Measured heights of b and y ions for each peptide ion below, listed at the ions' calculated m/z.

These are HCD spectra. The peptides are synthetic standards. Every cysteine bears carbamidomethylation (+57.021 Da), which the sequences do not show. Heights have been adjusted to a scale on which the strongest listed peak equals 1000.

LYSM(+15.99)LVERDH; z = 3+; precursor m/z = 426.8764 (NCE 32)
156.077  260 = y1; 271.104  60 = y2; 277.155  50 = b2; 328.162  40 = y5++
384.704  140 = y6++; 427.205  190 = y3; 458.221  110 = y7++; 501.737  270 = y8++
511.222  40 = b4; 556.247  690 = y4; 583.269  90 = y9++; 655.316  880 = y5
768.400  1000 = y6; 915.435  80 = y7; 1002.467  60 = y8

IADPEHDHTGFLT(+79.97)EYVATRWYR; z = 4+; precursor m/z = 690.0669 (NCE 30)
175.119  30 = y1; 185.128  190 = b2; 300.155  130 = b3; 458.201  20 = b8++
508.725  40 = b9++; 524.262  40 = y3; 610.770  100 = b11++; 667.312  30 = b12++
712.822  270 = y10++; 744.672  190 = y17+++; 745.335  130 = b19+++; 769.364  130 = y11++
787.686  100 = y18+++; 820.037  1000 = y19+++; 842.898  80 = y12++; 858.380  450 = y20+++
871.409  180 = y13++; 882.059  320 = y21+++; 915.396  30 = b8; 921.932  110 = y14++
990.462  80 = y15++; 1047.975  80 = y16++; 1116.505  40 = y17++; 1117.499  30 = b19++

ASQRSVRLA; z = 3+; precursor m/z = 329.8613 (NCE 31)
159.076  30 = b2; 203.139  30 = y2; 351.224  30 = y6++; 359.240  30 = y3
415.254  290 = y7++; 449.764  40 = b8++; 458.309  40 = y4; 458.770  1000 = y8++
545.341  150 = y5

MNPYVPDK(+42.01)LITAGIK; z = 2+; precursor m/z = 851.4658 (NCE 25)
246.091  80 = b2; 317.218  10 = y3; 343.143  30 = b3; 489.303  30 = y5
506.207  130 = b4; 549.332  50 = y10++; 598.866  50 = y11++; 602.387  10 = y6
605.275  180 = b5; 715.471  10 = y7; 728.924  670 = y13++; 785.946  20 = y14++
885.577  20 = y8; 1000.604  10 = y9; 1097.656  1000 = y10; 1196.725  130 = y11
1359.788  30 = y12; 1456.841  70 = y13

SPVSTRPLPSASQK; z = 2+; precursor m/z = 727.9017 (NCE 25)
147.113  1000 = y1; 185.092  140 = b2; 275.171  230 = y2; 284.160  150 = b3
362.203  220 = y3; 371.193  110 = b4; 433.241  80 = y4; 547.304  100 = b11++
586.325  170 = y11++; 590.820  90 = b12++; 617.325  490 = y6; 628.341  290 = b6
635.859  120 = y12++; 654.849  220 = b13++; 684.386  160 = y13++; 827.462  280 = y8
838.478  620 = b8; 1084.611  60 = y10; 1093.600  400 = b11; 1171.643  130 = y11
1180.632  270 = b12; 1270.711  90 = y12; 1308.691  340 = b13

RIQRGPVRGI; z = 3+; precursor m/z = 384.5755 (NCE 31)
132.102  750 = y1; 189.123  250 = y2; 270.192  650 = b2; 271.176  450 = y5++
277.680  950 = b4++; 299.687  150 = y6++; 306.190  400 = b5++; 345.224  250 = y3
377.738  100 = y7++; 398.251  600 = b3; 404.251  550 = b7++; 441.767  650 = y8++
444.293  450 = y4; 482.302  50 = b8++; 498.309  900 = y9++; 541.346  850 = y5
598.367  1000 = y6

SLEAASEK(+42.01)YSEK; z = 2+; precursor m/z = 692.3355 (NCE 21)
147.113  80 = y1; 201.123  620 = b2; 276.155  70 = y2; 330.166  470 = b3
363.187  290 = y3; 401.203  380 = b4; 413.203  10 = y6++; 456.719  40 = y7++
472.240  360 = b5; 492.238  30 = y8++; 526.251  230 = y4; 527.756  30 = y9++
559.272  90 = b6; 592.278  550 = y10++; 648.820  50 = y11++; 688.315  40 = b7
696.356  240 = y5; 825.399  270 = y6; 858.420  100 = b8; 912.431  1000 = y7
983.468  690 = y8; 1021.484  90 = b9; 1054.505  690 = y9; 1108.516  30 = b10
1183.548  500 = y10; 1237.558  30 = b11